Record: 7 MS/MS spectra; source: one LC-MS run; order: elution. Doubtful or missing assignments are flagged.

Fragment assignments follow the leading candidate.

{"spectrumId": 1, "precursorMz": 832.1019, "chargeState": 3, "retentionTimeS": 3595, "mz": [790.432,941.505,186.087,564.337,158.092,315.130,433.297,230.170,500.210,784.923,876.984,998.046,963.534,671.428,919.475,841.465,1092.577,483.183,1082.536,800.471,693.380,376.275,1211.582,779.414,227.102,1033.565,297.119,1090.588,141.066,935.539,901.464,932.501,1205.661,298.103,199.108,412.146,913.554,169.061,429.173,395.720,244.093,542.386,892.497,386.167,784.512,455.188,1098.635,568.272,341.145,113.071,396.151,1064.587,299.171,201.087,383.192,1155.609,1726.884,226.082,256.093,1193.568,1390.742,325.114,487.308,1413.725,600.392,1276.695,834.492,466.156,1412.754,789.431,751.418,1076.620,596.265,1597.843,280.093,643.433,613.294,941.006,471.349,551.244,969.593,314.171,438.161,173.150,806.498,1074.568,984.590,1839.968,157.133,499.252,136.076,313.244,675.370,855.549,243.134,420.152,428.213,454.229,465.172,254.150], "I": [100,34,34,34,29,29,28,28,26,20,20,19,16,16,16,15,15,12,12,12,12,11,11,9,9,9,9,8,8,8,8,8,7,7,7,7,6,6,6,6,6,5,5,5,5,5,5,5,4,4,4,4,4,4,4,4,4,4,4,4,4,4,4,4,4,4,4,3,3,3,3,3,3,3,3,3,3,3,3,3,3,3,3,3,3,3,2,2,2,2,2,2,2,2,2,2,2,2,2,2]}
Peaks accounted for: 376.275 [y1], 433.297 [y2], 564.337 [y3], 693.380 [y4], 790.432 [y5], 395.720 [y5++], 919.475 [y6], 1082.536 [y7], 1211.582 [y8], 784.923 [y9++], 841.465 [y10++], 876.984 [y11++], 941.505 [y12++], 998.046 [y13++], 1033.565 [y14++], 1090.588 [y15++], 186.087 [b2], 315.130 [b3], 429.173 [b4], 500.210 [b5], 613.294 [b6], 1412.754 [b11], 901.464 [b14++], 675.370 [y4-H2O], 1193.568 [y8-H2O], 932.501 [y12-H2O++], 169.061 [b2-NH3], 297.119 [b3-H2O], 298.103 [b3-NH3], 412.146 [b4-NH3], 483.183 [b5-NH3], 596.265 [b6-NH3], 779.414 [b12-H2O++], 158.092 [a2], 199.108 [internal EP-CO], 201.087 [internal AE], 226.082 [internal EN-H2O], 227.102 [internal EP], 243.134 [internal IE], 244.093 [internal EN], 299.171 [internal NAI], 314.171 [internal AIE], 386.167 [internal AENA], 428.213 [internal ENAI], 471.349 [internal LK[TMT6plex]], 487.308 [internal K[TMT6plex]E], 542.386 [internal ALK[TMT6plex]], 600.392 [internal LK[TMT6plex]E], 671.428 [internal EALK[TMT6plex]], 136.076 [imm(Y)], 230.170 [whole tag]
Matches: {"NAENAIEALK[TMT6plex]EYEPEMGK[TMT6plex]": "high, 99%"}

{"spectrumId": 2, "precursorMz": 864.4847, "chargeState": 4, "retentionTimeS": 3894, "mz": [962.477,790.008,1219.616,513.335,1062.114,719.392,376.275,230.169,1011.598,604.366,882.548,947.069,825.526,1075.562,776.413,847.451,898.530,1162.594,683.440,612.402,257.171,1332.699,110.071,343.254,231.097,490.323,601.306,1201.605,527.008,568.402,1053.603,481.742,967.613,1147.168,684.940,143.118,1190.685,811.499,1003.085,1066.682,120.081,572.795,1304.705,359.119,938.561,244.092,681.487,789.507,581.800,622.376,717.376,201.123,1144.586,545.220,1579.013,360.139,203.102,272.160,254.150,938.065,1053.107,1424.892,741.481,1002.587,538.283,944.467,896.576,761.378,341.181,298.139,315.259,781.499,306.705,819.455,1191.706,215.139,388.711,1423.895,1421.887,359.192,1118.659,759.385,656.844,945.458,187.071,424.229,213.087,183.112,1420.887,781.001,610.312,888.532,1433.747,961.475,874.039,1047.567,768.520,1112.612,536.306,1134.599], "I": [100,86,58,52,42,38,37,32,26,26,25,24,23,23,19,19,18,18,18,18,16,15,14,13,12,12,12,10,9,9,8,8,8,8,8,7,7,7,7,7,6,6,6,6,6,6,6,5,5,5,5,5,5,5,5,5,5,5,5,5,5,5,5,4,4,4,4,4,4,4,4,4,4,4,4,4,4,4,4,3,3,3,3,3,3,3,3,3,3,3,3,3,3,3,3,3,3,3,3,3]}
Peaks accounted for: 376.275 [y1], 513.335 [y2], 257.171 [y2++], 612.402 [y3], 306.705 [y3++], 683.440 [y4], 811.499 [y5], 898.530 [y6], 684.940 [y8++], 741.481 [y9++], 1579.013 [y10], 790.008 [y10++], 527.008 [y10+++], 825.526 [y11++], 882.548 [y12++], 947.069 [y13++], 1062.114 [y15++], 1118.659 [y16++], 1147.168 [y17++], 1190.685 [y18++], 343.254 [b1], 490.323 [b2], 604.366 [b3], 719.392 [b4], 776.413 [b5], 847.451 [b6], 962.477 [b7], 1075.562 [b8], 1162.594 [b9], 1219.616 [b10], 1332.699 [b11], 1433.747 [b12], 781.001 [y10-H2O++], 781.499 [y10-NH3++], 874.039 [y12-NH3++], 938.065 [y13-H2O++], 938.561 [y13-NH3++], 1002.587 [y14-H2O++], 1003.085 [y14-NH3++], 1053.107 [y15-H2O++], 1053.603 [y15-NH3++], 759.385 [b5-NH3], 944.467 [b7-H2O], 945.458 [b7-NH3], 1144.586 [b9-H2O], 1201.605 [b10-H2O], 315.259 [a1], 819.455 [a6], 1047.567 [a8], 1134.599 [a9], 1304.705 [a11], 183.112 [internal LS-H2O], 187.071 [internal AD], 201.123 [internal LS], 203.102 [internal TE-CO], 213.087 [internal TE-H2O], 215.139 [internal IT], 231.097 [internal TE], 244.092 [internal EN], 254.150 [internal GIT-H2O], 272.160 [internal GIT], 359.119 [internal N[Deamidated]GAD], 359.192 [internal SGIT], 360.139 [internal TEE], 568.402 [internal PLK[TMT6plex]], 681.487 [internal PLK[TMT6plex]L], 768.520 [internal PLK[TMT6plex]LS], 896.576 [internal PLK[TMT6plex]LSQ], 110.071 [imm(H)], 120.081 [imm(F)], 230.169 [whole tag]
Matches: {"[TMT6plex]-IFNN[Deamidated]GADLSGITEENAPLK[TMT6plex]LSQAVHK[TMT6plex]": "high, 99%"}

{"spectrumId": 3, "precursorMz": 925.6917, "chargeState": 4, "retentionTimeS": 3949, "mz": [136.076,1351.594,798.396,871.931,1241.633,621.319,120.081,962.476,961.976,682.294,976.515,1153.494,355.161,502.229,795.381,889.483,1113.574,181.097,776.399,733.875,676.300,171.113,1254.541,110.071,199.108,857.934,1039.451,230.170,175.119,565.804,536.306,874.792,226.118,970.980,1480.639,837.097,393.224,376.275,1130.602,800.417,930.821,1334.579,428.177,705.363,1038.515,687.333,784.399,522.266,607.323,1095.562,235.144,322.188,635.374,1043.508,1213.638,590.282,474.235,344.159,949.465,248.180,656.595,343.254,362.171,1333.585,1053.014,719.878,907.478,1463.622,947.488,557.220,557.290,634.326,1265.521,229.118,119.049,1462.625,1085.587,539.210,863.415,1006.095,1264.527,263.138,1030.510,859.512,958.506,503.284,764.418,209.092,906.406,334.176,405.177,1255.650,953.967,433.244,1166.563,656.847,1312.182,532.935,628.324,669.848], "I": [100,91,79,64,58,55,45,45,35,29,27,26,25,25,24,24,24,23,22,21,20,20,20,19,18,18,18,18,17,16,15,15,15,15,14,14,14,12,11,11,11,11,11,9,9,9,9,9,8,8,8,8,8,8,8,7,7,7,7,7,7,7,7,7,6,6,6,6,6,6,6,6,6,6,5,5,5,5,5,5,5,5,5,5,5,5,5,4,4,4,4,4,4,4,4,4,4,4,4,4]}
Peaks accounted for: 175.119 [y1], 322.188 [y2], 393.224 [y3], 522.266 [y4], 682.294 [y5], 795.381 [y6], 1039.451 [y8], 1153.494 [y9], 1254.541 [y10], 1351.594 [y11], 676.300 [y11++], 1480.639 [y12], 343.254 [b1], 503.284 [b2], 634.326 [b3], 705.363 [b4], 776.399 [b5], 889.483 [b6], 976.515 [b7], 1113.574 [b8], 557.290 [b8++], 1241.633 [b9], 621.319 [b9++], 669.848 [b10++], 733.875 [b11++], 798.396 [b12++], 871.931 [b13++], 906.406 [y7-H2O], 1333.585 [y11-H2O], 1334.579 [y11-NH3], 1462.625 [y12-H2O], 1463.622 [y12-NH3], 958.506 [b7-H2O], 1095.562 [b8-H2O], 863.415 [b13-NH3++], 1213.638 [a9], 171.113 [internal PT-CO], 181.097 [internal PT-H2O], 199.108 [internal PT], 226.118 [internal QP], 229.118 [internal VE], 235.144 [internal YV-CO], 263.138 [internal YV], 344.159 [internal FP[Oxidation]T-H2O], 355.161 [internal PQE], 362.171 [internal FP[Oxidation]T], 405.177 [internal QEF], 428.177 [internal PTND], 502.229 [internal PQEF], 557.220 [internal PTNDE], 110.071 [imm(H)], 120.081 [imm(F)], 136.076 [imm(Y)], 230.170 [whole tag]
Matches: {"[TMT6plex]-LC[Carbamidomethyl]MAALSHQPQEFP[Oxidation]TYVEPTNDEIC[Carbamidomethyl]EAFR selected as M+1": "fairly high, 90%"}

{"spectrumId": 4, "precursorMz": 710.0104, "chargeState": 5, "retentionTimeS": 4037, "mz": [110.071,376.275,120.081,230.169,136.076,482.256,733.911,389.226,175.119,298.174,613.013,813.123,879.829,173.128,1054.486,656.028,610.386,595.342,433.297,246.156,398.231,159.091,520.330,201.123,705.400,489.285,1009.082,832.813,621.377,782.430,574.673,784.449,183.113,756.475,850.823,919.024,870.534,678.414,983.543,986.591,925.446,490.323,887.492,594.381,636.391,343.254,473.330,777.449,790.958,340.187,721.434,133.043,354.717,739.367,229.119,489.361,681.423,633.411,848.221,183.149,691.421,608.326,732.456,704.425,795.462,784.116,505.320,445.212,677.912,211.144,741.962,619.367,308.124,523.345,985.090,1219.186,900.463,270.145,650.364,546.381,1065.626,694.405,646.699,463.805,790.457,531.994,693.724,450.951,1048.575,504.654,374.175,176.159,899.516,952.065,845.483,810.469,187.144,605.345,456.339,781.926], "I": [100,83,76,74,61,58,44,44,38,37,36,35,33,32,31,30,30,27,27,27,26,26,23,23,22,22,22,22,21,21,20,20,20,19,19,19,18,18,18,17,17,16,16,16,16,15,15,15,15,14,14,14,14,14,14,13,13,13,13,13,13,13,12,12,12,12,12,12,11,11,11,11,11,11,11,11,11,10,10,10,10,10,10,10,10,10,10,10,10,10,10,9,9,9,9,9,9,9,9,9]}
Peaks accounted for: 175.119 [y1], 463.805 [y6++], 756.475 [y9++], 504.654 [y9+++], 870.534 [y11++], 952.065 [y12++], 1009.082 [y13++], 1065.626 [y14++], 784.116 [y16+++], 1219.186 [y17++], 813.123 [y17+++], 850.823 [y18+++], 879.829 [y19+++], 482.256 [b2], 595.342 [b3], 298.174 [b3++], 354.717 [b4++], 795.462 [b5], 398.231 [b5++], 777.449 [b5-H2O], 389.226 [b5-H2O++], 489.285 [b7-H2O++], 308.124 [internal SGY], 110.071 [imm(H)], 136.076 [imm(Y)], 230.169 [whole tag], 784.449 [y16+++ isotope]
Matches: {"[TMT6plex]-DHLLSISLSGYINYLDK[TMT6plex]NNPSK[TMT6plex]PLR selected as M+1": "high, 99%"}

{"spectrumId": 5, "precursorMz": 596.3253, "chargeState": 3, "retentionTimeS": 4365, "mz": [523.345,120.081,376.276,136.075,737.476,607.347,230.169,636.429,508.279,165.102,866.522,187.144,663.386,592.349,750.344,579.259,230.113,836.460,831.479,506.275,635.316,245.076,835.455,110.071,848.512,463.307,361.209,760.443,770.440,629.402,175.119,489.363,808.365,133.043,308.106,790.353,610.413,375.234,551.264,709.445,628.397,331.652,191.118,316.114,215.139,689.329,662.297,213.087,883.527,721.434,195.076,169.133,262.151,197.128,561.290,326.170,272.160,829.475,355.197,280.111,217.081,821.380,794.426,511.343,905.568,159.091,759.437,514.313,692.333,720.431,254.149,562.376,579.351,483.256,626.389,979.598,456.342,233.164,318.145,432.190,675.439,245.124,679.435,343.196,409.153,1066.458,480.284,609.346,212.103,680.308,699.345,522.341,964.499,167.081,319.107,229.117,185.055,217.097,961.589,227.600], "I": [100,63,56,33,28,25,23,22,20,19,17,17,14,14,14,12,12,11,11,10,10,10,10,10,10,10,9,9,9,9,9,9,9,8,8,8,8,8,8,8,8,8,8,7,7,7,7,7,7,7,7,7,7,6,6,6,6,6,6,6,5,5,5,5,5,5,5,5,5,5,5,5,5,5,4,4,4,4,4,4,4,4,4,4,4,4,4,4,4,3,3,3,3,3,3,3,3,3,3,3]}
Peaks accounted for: 376.276 [y1], 523.345 [y2], 636.429 [y3], 737.476 [y4], 866.522 [y5], 979.598 [y6], 308.106 [b2], 409.153 [b3], 579.259 [b5], 680.308 [b6], 808.365 [b7], 848.512 [y5-H2O], 961.589 [y6-H2O], 662.297 [b6-H2O], 790.353 [b7-H2O], 280.111 [a2], 551.264 [a5], 254.149 [internal TGL-H2O], 272.160 [internal TGL], 319.107 [internal C[Carbamidomethyl]TG], 343.196 [internal LTQ], 432.190 [internal C[Carbamidomethyl]TGL], 120.081 [imm(F)], 133.043 [imm(C(cam))], 230.169 [whole tag]
Matches: {"FC[Carbamidomethyl]TGLTQIETLFK[TMT6plex]": "high, 99%"}

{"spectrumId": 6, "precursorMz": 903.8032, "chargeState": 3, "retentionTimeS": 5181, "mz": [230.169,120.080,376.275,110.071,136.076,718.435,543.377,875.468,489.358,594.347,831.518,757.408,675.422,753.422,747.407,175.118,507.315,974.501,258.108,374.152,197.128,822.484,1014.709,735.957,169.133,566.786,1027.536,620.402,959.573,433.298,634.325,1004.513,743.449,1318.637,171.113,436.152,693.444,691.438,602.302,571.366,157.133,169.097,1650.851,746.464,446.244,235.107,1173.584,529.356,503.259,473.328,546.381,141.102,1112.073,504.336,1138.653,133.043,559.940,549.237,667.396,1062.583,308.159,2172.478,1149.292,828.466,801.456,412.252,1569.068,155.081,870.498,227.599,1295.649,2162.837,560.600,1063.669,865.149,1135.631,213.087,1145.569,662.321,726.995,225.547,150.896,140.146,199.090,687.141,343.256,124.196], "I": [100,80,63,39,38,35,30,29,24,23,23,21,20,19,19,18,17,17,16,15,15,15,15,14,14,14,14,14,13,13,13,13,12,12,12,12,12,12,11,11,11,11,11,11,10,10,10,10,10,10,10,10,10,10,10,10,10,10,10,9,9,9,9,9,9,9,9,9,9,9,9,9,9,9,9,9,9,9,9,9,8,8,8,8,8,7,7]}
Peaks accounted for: 376.275 [y1], 507.315 [y2], 594.347 [y3], 757.408 [y4], 870.498 [y5], 634.325 [b4], 747.407 [b5], 875.468 [b6], 1004.513 [b7], 1318.637 [b10], 136.076 [imm(Y)], 230.169 [whole tag]
Matches: {"[TMT6plex]-ETSSLQEQADILYMLYSMK[TMT6plex] selected as M+1": "high, 99%"}

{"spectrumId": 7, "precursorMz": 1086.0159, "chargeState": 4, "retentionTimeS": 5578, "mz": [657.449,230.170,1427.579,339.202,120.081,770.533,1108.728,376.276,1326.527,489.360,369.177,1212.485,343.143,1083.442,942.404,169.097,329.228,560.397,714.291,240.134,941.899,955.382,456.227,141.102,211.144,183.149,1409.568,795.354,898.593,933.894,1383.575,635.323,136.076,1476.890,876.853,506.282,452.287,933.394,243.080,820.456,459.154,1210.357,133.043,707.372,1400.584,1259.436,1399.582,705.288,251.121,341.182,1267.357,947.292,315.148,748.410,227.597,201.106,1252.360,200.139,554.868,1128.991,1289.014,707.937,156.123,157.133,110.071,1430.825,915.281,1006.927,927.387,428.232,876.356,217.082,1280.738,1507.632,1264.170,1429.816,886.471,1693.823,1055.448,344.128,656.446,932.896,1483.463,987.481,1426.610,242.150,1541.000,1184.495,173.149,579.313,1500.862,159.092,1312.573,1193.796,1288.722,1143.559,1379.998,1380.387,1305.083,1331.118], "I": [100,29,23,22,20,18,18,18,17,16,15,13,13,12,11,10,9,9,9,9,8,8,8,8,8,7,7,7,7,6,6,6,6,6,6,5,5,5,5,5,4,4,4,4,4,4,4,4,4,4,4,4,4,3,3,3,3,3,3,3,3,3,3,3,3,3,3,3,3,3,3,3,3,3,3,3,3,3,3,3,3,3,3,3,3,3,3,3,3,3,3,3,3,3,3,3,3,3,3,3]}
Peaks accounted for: 376.276 [y1], 489.360 [y2], 560.397 [y3], 657.449 [y4], 329.228 [y4++], 770.533 [y5], 898.593 [y6], 1108.728 [y8], 554.868 [y8++], 1476.890 [y12], 506.282 [b2], 635.323 [b3], 795.354 [b4], 955.382 [b5], 1083.442 [b6], 1212.485 [b7], 1326.527 [b8], 1427.579 [b9], 1409.568 [b9-H2O], 927.387 [a5], 1055.448 [a6], 1184.495 [a7], 1399.582 [a9], 141.102 [internal PA-CO], 169.097 [internal PA], 183.149 [internal PL-CO], 211.144 [internal PL], 240.134 [internal PAA], 242.150 [internal LQ], 339.202 [internal PLQ], 343.143 [internal PMN], 369.177 [internal PAAE], 452.287 [internal PLQL], 456.227 [internal PMNI], 579.313 [internal PAAEPL], 120.081 [imm(F)], 133.043 [imm(C(cam))], 136.076 [imm(Y)], 230.170 [whole tag], 1400.584 [a9 isotope]
Matches: {"[TMT6plex]-FEEC[Carbamidomethyl]C[Carbamidomethyl]QENTPMNIFMC[Carbamidomethyl]TYFMPAAEPLQLPAIK[TMT6plex] selected as M+2": "medium, 70%", "[TMT6plex]-FEEC[Carbamidomethyl]C[Carbamidomethyl]QENTPMN[Deamidated]IFMC[Carbamidomethyl]TYFMPAAEPLQLPAIK[TMT6plex] selected as M+1": "very low, 30%"}
The extra dalton could be deamidation or an isotope peak.

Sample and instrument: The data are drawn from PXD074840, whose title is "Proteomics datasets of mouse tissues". Sample: Mus musculus. The sample was digested using trypsin. Acquisition: HCD on Orbitrap Exploris 240.